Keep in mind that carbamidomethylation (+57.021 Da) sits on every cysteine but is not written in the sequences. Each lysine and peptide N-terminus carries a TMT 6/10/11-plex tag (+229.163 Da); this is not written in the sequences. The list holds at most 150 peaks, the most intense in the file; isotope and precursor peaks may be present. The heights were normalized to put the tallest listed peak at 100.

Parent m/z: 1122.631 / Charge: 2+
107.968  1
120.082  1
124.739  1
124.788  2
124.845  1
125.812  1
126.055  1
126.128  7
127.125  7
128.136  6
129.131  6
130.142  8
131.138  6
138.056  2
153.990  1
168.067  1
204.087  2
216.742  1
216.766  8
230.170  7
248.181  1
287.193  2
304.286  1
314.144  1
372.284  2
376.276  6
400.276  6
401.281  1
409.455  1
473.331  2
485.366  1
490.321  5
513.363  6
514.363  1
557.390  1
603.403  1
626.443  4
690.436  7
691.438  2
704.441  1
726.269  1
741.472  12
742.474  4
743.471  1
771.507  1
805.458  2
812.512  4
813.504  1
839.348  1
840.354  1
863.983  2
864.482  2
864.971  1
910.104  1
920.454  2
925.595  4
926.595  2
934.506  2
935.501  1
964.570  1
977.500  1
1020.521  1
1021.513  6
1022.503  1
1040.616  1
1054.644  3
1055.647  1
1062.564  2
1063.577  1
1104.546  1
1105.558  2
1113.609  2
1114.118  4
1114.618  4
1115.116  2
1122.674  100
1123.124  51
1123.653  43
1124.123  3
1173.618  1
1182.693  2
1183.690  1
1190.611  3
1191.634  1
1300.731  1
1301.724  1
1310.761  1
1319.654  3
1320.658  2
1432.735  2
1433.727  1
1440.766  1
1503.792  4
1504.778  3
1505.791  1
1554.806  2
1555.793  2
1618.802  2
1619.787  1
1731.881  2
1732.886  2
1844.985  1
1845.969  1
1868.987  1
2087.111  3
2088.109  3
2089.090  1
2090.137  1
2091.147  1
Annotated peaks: 126.128 = reporter, 127.125 = reporter, 128.136 = reporter, 129.131 = reporter, 130.142 = reporter, 131.138 = reporter, 230.170 = whole tag, 287.193 = b1, 372.284 = a2, 376.276 = y1, 400.276 = b2, 401.281 = b2 13C, 485.366 = a3, 490.321 = y2, 513.363 = b3, 514.363 = b3 13C, 603.403 = y3, 626.443 = b4, 690.436 = y4, 691.438 = y4 13C, 741.472 = b5, 742.474 = b5 13C, 743.471 = b5 13C2, 805.458 = y5, 812.512 = b6, 925.595 = b7, 926.595 = b7 13C, 934.506 = y6, 1054.644 = b8, 1055.647 = b8 13C, 1062.564 = y7, 1113.609 = precursor-H2O++, 1114.118 = precursor-NH3++, 1114.618 = precursor-NH3++ 13C, 1115.116 = precursor-NH3++ 13C2, 1173.618 = y8-NH3, 1182.693 = b9, 1183.690 = b9 13C, 1190.611 = y8, 1310.761 = b10, 1319.654 = y9, 1320.658 = y9 13C, 1432.735 = y10, 1433.727 = y10 13C, 1503.792 = y11, 1554.806 = b12, 1618.802 = y12, 1731.881 = y13, 1732.886 = y13 13C, 1844.985 = y14, 1868.987 = b15
Potential peptides:
  GIILDALEQQEDSINK: 99%
Chemical formula: C92[13C]8H168N22[15N]2O33
Matched intensity: 38%
Bonds covered: 15 of 15
Protein: PRA1 family protein 3 (Arl6ip5, Q9ES40)
Organism: Rattus norvegicus
Measured neutral mass: 2243.247 Da
Peptide ends: one end was not made by the enzyme
Order taken from the database: none

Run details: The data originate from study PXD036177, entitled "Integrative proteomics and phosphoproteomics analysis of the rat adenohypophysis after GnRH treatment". The sample comes from Rattus norvegicus. Recorded for this sample: material: adenohypophysis; multiplexed conditions: negative control and GnRH (gonadorelin) treated. Peptides were generated by digestion with trypsin. Fragmentation was carried out by HCD, with Q Exactive HF as the instrument.